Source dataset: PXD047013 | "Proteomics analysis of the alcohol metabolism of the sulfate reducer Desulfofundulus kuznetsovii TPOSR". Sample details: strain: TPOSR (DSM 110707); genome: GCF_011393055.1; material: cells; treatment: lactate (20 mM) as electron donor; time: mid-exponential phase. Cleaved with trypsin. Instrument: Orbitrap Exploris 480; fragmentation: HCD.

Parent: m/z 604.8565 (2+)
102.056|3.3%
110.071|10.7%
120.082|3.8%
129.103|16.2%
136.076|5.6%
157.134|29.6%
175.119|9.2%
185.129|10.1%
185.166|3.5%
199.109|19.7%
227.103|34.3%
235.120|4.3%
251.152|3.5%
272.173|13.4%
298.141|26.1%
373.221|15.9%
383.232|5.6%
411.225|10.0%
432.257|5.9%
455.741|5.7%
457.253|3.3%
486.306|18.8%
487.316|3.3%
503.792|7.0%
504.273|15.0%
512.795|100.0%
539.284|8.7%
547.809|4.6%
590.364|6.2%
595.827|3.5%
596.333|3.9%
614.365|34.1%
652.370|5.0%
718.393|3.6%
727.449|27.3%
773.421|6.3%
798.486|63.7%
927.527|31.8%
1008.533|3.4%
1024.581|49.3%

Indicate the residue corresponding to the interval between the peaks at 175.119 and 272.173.
The interval measures 97.054 and matches proline (P), residue mass 97.053.

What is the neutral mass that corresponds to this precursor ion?
A neutral mass of 1207.698 Da follows from (m/z − 1.00728) × 2.

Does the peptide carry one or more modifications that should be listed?
Negative.

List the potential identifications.
ALPEALQITPR
Confidence: 99%

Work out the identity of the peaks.
102.056 imm E, 157.134 a2, 175.119 y1, 185.129 b2, 199.109 internal TP, 227.103 internal PE, 272.173 y2, 298.141 internal PEA, 373.221 y3, 383.232 a4, 411.225 b4, 486.306 y4, 503.792 y9-H2O^2+, 512.795 y9^2+, 539.284 internal PEALQ, 614.365 y5, 652.370 internal PEALQI, 727.449 y6, 798.486 y7, 927.527 y8, 1024.581 y9

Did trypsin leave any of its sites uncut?
None.